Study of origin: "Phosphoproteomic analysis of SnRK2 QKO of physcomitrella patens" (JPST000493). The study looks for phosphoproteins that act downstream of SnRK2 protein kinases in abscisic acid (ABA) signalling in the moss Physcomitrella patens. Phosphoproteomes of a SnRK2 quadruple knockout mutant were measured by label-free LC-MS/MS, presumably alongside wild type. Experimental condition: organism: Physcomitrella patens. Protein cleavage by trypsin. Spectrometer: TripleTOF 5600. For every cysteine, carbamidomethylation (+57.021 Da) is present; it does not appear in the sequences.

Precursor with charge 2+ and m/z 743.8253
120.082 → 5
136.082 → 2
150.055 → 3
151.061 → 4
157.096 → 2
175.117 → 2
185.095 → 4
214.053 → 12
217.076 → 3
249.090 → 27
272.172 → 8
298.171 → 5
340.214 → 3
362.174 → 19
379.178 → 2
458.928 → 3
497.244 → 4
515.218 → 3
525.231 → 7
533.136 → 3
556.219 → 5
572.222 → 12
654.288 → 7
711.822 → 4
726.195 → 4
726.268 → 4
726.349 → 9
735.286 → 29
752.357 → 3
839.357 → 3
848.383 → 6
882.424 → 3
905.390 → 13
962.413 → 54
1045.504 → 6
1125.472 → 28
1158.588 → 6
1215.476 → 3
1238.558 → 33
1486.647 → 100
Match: TM[Oxidation]LYGGIYGY[Phospho]PR, almost certain
Calculated monoisotopic mass: 1485.6364 Da; Error: -0.2 ppm; Bond coverage: 8 of 11; Precursor neutral mass: 1485.636 Da; Residues whose order the peaks leave open: T1-M2, G6-I7, G9-Y10
Fragment matches: 1486.65 parent, 962.41 y8, 1238.56 y10, 735.29 y5, 1125.47 y9, 249.09 b2, 362.17 b3, 905.39 y7, 572.22 y4, 272.17 y2, 525.23 b4, 711.82 parent-CH4SO^2, 497.24 a4, 1215.48 b10, 752.36 b7, 175.12 y1